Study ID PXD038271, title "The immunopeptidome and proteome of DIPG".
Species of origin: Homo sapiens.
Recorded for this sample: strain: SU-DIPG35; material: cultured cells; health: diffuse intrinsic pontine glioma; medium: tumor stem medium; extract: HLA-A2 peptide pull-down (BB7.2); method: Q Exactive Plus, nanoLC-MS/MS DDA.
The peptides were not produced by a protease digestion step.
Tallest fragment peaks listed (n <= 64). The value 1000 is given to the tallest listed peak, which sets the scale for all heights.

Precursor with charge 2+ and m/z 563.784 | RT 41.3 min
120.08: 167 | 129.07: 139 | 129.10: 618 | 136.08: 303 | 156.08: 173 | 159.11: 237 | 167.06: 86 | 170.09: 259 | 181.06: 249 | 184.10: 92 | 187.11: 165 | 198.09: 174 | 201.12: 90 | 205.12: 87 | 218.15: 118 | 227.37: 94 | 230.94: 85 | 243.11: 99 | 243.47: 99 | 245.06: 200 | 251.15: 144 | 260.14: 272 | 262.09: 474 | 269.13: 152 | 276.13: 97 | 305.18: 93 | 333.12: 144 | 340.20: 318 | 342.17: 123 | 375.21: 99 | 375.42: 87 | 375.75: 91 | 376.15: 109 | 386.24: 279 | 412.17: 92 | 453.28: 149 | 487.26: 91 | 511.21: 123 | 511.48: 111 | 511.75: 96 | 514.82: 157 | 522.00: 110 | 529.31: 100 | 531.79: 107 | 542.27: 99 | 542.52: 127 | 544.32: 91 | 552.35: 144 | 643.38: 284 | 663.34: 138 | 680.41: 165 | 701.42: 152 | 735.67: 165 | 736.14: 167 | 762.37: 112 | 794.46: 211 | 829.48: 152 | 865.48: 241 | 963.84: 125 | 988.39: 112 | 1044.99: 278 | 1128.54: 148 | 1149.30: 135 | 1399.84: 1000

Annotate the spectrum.
y3 +HLA: 340.20
y4 +I: 453.28
y5 +V: 552.35
y7 +GA: 680.41
y8 +N: 794.46
y9 +A: 865.48
b2 +NM[+15.9949]: 262.09
b3 +A: 333.12
b2-CH4SO: 198.09
b2-NH3: 245.06
b3-CH4SO: 269.13
parent-CH4SO^2+: 531.79

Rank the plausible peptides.
NM[+15.9949]ANGAVIHLA (high, 99%)